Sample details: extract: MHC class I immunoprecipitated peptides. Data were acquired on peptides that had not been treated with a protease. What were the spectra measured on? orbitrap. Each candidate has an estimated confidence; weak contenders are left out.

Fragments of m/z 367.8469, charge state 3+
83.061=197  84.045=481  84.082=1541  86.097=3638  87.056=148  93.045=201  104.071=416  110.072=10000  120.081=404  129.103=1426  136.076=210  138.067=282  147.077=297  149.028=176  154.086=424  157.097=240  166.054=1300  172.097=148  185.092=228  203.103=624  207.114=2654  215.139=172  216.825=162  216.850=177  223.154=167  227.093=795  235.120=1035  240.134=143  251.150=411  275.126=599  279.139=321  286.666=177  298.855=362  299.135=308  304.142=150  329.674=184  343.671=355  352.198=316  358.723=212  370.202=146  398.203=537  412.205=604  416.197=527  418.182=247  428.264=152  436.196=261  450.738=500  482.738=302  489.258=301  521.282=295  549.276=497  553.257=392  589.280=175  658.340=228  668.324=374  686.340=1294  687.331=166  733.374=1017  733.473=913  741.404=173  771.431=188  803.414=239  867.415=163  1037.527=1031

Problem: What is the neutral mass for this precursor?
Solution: The neutral mass is 1100.519 Da, from (m/z − 1.00728) × 3.

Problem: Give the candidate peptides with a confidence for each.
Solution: HPSNLHHIM[Oxidation]
Probability correct: 99%

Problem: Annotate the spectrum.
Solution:
m/z 110.072: imm. H
m/z 86.097: imm. L/I
m/z 166.054: y1
m/z 686.340: b6
m/z 235.120: b2
m/z 412.205: b7(2+)
m/z 275.126: internal HH
m/z 416.197: y3
m/z 450.738: y8-64(2+)
m/z 549.276: b5
m/z 251.150: internal LH
m/z 553.257: y4
m/z 668.324: b6-18
m/z 343.671: b6(2+)
m/z 279.139: y2
m/z 352.198: y3-64
m/z 299.135: internal PSN
m/z 482.738: y8(2+)
m/z 489.258: y4-64
m/z 521.282: a5
m/z 436.196: b4
m/z 418.182: b4-18
m/z 157.097: internal PS-28
m/z 803.414: y7-64
m/z 658.340: a6
m/z 185.092: internal PS
m/z 215.139: y2-64
m/z 223.154: internal LH-28
m/z 867.415: y7
m/z 304.142: b3-18
m/z 87.056: imm. N